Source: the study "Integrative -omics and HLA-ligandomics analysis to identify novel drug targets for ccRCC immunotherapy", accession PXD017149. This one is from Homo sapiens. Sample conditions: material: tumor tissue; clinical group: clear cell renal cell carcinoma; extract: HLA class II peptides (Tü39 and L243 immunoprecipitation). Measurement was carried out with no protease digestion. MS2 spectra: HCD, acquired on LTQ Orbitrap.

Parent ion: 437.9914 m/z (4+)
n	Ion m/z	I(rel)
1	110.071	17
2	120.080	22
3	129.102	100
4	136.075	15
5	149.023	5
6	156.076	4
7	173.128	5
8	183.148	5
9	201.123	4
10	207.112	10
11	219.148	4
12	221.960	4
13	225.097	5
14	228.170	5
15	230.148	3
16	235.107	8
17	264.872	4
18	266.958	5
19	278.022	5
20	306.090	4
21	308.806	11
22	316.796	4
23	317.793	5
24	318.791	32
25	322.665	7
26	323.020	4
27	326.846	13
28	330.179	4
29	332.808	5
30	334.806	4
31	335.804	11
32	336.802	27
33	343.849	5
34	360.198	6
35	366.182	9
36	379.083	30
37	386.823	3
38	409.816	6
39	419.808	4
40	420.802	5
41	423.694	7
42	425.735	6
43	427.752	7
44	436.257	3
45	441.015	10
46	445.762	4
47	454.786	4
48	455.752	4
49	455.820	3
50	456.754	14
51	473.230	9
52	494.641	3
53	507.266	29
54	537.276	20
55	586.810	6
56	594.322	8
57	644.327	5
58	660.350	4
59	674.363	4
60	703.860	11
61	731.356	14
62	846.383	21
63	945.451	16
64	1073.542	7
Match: TKLSFVKVDSHFRQG (very high)
Mods: none; Molecular formula: C79H125N23O22; Calculated monoisotopic mass: 1747.9370 Da; Precursor mass error: -0.3 ppm; Explained intensity: 33%; Bond coverage: 11 of 14; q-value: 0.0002; From protein: Alpha-2-macroglobulin (A2M, P01023); Precursor neutral mass: 1747.936 Da; Residues whose order the peaks leave open: T1-K2, R13-G15
Explained peaks:
* 110.071 = immonium H
* 120.080 = immonium F
* 230.148 = b2
* 322.665 = y5++
* 360.198 = y3
* 366.182 = y6++
* 423.694 = y7++
* 473.230 = y8++
* 507.266 = y4
* 537.276 = y9++
* 586.810 = y10++
* 644.327 = y5
* 660.350 = y11++
* 703.860 = y12++
* 731.356 = y6
* 846.383 = y7
* 945.451 = y8
* 1073.542 = y9